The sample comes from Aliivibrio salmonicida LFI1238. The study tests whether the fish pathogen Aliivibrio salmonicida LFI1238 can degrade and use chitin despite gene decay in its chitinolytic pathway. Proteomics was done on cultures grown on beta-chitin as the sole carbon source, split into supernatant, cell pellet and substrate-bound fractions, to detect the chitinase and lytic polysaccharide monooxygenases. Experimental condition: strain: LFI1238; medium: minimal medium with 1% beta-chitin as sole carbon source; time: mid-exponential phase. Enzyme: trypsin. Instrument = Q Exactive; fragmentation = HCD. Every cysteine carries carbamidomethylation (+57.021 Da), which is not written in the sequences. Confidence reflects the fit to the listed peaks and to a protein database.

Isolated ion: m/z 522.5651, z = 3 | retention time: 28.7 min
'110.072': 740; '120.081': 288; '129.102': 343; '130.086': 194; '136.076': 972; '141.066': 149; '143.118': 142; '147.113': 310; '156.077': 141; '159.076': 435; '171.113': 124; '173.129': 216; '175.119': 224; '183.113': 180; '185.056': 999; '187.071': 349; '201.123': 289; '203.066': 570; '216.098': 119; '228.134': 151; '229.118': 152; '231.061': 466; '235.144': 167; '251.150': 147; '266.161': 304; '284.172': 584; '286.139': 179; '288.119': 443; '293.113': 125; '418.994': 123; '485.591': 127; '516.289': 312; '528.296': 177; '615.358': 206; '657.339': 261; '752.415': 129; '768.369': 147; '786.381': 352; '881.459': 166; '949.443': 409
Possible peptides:
- DDTGEVYEEMIHK (secure, 99%)
Calculated mass: 1564.6715 Da
Matched intensity: 68%
Bond coverage: 7 of 12
Protein match: DNA-directed RNA polymerase subunit beta' (rpoC, B6ENR2)
Protein positions: 1180-1192
Residues whose order the peaks leave open: T3-V6, M10-I11
Explained peaks: 147.11 (y1), 284.17 (y2), 528.30 (y4), 657.34 (y5), 786.38 (y6), 949.44 (y7), 231.06 (b2), 129.10 (y1-H2O), 130.09 (y1-NH3), 266.16 (y2-H2O), 768.37 (y6-H2O), 203.07 (a2), 141.07 (int. TG-H2O), 159.08 (int. TG), 187.07 (int. GE), 201.12 (int. EV-CO), 229.12 (int. EV), 251.15 (int. IH), 286.14 (int. GEV), 288.12 (int. TGE), 293.11 (int. YE), 110.07 (imm H), 136.08 (imm Y)